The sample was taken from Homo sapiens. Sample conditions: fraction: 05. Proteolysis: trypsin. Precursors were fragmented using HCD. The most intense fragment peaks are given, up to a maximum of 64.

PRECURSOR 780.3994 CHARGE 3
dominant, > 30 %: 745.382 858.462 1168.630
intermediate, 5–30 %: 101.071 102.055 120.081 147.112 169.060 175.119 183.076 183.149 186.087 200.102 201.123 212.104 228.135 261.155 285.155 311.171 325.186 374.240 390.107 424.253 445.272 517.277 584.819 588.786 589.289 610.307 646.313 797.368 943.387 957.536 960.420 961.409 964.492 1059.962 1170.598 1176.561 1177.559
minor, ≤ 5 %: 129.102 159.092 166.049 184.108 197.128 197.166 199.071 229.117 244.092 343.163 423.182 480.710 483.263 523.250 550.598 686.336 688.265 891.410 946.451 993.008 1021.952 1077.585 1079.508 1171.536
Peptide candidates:
1) GQVFDQNGNPLPNVIVEVQDR as its M+1 isotope, probability 90%
Modifications: none | Elemental formula: C101H160N30O34 | Matched intensity: 64% | Protein: Carboxypeptidase M (CPM, P14384) | Residues: 317-337 | Protein's organism: Homo sapiens
Fragment matches:
Q immonium: 101.071
E immonium: 102.055
F immonium: 120.081
b2-NH3+: 169.060
y1+: 175.119
int(NP-CO): 184.108
b2+: 186.087
int(VE-CO): 201.123
int(NP): 212.104
int(QV): 228.135
int(VE): 229.117
int(DQ): 244.092
b3+: 285.155
int(PNV): 311.171
int(NPL): 325.186
int(LPNV): 424.253
y4+: 517.277
y10++: 584.819
y5+: 646.313
y6+: 745.382
y7+: 858.462
b9-NH3+: 943.387
y8+: 957.536
b9+: 960.420
y10+: 1168.630